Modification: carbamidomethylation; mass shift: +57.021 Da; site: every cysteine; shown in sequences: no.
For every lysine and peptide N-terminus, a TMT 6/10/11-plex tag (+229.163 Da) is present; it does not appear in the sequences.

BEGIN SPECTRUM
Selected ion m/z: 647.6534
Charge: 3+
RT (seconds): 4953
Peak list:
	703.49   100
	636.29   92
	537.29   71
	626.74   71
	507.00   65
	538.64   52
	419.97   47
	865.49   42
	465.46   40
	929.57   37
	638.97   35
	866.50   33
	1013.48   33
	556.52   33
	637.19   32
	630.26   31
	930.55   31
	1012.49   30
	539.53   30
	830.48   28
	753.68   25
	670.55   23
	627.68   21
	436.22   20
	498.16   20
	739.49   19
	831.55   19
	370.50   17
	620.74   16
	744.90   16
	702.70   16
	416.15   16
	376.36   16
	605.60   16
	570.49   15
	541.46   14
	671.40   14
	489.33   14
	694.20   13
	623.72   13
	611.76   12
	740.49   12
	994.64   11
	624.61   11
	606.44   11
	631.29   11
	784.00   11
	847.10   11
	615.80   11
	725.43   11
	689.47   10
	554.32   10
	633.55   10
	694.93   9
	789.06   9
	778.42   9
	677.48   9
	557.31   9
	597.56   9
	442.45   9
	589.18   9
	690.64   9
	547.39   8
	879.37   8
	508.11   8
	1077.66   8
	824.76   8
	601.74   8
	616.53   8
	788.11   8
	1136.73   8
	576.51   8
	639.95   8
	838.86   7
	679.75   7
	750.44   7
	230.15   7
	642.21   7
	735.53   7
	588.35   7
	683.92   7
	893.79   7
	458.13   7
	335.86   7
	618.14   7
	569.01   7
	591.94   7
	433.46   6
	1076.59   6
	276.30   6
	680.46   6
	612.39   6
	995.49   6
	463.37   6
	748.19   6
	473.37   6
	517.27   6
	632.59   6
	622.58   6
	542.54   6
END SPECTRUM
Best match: LVVECVM[Oxidation]NN[Deamidated]VTCTR (toss-up); else LVVECVM[Oxidation]N[Deamidated]NVTCTR (long shot)
Positional isomers that this scan does not fully resolve.
Source protein: Fatty acid-binding protein 5 (FABP5, Q01469)
Fragment annotation for the first candidate:
mz,ion
276.30,y2
436.22,y3
537.29,y4
376.36,y6^2
865.49,y7
433.46,y7^2
1012.49,y8
507.00,y8^2
556.52,y9^2
750.44,y12^2
442.45,b2
541.46,b3
670.55,b4
830.48,b5
929.57,b6
1076.59,b7
538.64,b7^2
753.68,b11^2
636.29,y5 or y10^2
542.54,b3 M+1
831.55,b5 M+1

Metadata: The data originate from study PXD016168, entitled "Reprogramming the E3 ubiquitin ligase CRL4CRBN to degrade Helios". The origin of the sample is Homo sapiens. Sample conditions: run type: fraction series; strain: Jurkat; material: cells; health: T-cell acute lymphoblastic leukemia cell line; time: 4 hours; tmt channels: vehicle (DMSO) x3, ALV1 1 µM, ALV2 1 µM; fraction: 20. The enzyme used for digestion was trypsin. Note that the data were acquired on Orbitrap Fusion Lumos with CID fragmentation. The fragment scans are low resolution (about ±0.5 m/z).